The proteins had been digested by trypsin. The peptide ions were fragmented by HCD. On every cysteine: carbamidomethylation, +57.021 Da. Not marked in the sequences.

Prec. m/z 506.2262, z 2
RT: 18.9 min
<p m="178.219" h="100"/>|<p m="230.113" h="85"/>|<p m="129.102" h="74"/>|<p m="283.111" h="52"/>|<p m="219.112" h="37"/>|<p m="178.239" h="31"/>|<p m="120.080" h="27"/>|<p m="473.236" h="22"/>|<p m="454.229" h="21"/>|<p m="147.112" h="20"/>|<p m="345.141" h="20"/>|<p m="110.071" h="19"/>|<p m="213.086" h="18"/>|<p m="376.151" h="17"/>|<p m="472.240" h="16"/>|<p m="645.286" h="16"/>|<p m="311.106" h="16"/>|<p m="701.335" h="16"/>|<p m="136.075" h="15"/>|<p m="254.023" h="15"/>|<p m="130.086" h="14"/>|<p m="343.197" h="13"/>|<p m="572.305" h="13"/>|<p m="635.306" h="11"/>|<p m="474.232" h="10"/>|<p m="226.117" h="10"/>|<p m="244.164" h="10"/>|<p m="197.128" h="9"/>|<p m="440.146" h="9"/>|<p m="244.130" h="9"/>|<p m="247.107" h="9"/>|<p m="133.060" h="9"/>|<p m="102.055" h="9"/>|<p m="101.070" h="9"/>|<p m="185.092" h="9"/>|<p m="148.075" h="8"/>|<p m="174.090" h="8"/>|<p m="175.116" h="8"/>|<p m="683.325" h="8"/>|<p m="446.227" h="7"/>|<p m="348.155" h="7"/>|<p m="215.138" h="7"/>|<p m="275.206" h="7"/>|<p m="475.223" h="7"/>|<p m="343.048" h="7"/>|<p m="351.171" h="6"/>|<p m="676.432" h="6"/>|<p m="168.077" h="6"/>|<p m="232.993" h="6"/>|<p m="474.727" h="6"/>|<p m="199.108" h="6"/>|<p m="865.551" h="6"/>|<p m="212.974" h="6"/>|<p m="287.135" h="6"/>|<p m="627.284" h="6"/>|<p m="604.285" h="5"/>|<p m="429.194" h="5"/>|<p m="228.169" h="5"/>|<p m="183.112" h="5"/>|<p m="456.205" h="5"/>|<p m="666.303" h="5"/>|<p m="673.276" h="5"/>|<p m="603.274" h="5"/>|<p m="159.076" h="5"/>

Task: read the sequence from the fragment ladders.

The precursor is at m/z 506.2262, its charge is 2+, and its neutral mass is 1010.438 Da.

y fragments, read from the C-terminus, starting with one water and one proton (19.018):
y1 133.060: +114.042 = N
y2 230.113: +97.053 = P
y3 345.141: +115.028 = D
y4 473.236: +128.095 = K
y5 572.305: +99.069 = V
y6 701.335: +129.030 = E
From the last y ion up to MH+: 310.11 = a gap, perhaps M(+15.99) + Y

Stepping through the b ions from the N-terminus, beginning from a proton (1.007):
b2 311.106: +310.099 = a gap, perhaps M(+15.99) + Y
b3 440.146: +129.040 = E

That gives (310.099 Da)EVKDPN; these steps do not settle the rest.

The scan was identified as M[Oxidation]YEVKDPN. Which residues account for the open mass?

310.099: M[Oxidation]Y, 310.099 by calculation
Its calculated mass is 1010.438 Da, and the precursor gives 1010.438.

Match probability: 99%
Fragment ions: [(102.06, "imm. E"), (133.06, "y1"), (136.08, "imm. Y"), (213.09, "y2-NH3"), (230.11, "y2"), (247.11, "b2-CH4SO"), (283.11, "a2"), (311.11, "b2"), (343.20, "int(VKD)"), (345.14, "y3"), (351.17, "y6²⁺"), (376.15, "b3-CH4SO"), (440.15, "b3"), (456.21, "y4-NH3"), (472.24, "int(EVKD)"), (473.24, "y4"), (572.31, "y5"), (683.33, "y6-H2O"), (701.34, "y6")]